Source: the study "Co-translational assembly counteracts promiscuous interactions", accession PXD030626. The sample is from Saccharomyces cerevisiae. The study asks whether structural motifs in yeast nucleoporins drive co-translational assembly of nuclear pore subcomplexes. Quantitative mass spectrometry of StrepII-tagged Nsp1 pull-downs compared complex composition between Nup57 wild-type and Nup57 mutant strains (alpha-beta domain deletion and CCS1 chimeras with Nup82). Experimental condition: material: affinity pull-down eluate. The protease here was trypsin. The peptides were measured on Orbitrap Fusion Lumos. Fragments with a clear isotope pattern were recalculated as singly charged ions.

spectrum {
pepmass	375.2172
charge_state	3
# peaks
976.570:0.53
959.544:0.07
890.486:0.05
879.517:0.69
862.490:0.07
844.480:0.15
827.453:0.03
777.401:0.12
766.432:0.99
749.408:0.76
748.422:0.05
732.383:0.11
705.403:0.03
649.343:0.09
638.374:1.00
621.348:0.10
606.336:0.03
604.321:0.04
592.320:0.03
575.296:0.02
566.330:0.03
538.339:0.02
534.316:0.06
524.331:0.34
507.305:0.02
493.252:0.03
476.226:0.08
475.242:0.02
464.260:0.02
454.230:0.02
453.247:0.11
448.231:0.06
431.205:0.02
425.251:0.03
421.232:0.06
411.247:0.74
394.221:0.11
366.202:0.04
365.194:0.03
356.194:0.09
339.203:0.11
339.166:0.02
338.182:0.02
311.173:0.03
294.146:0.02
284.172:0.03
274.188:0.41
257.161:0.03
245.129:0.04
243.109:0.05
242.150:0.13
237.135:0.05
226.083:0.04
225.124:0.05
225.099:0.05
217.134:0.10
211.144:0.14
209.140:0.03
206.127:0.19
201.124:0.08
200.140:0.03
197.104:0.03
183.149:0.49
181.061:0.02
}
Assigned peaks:
638.374 y5
766.432 y6
749.408 y6-NH3
411.247 y3
879.517 y7
976.570 y8
183.149 int PL-CO
274.188 y2
524.331 y4
206.127 y3^2
211.144 int PL
242.150 int LQ
339.203 int PLQ
453.247 int PLQN
394.221 y3-NH3
621.348 y5-NH3
217.134 a2
356.194 int LQN
862.490 y7-NH3
959.544 y8-NH3
237.135 int HV
243.109 int QN
245.129 b2
365.194 int NIH
566.330 int PLQNI
257.161 y2-NH3
209.140 int HV-CO
493.252 int QNIH
464.260 int NIHV
507.305 y4-NH3
Likeliest peptide: FPLQNIHVR (99%)
Modifications: none | Share of listed intensity explained: 83% | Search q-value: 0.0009 | Peptide ends: one end was not made by the enzyme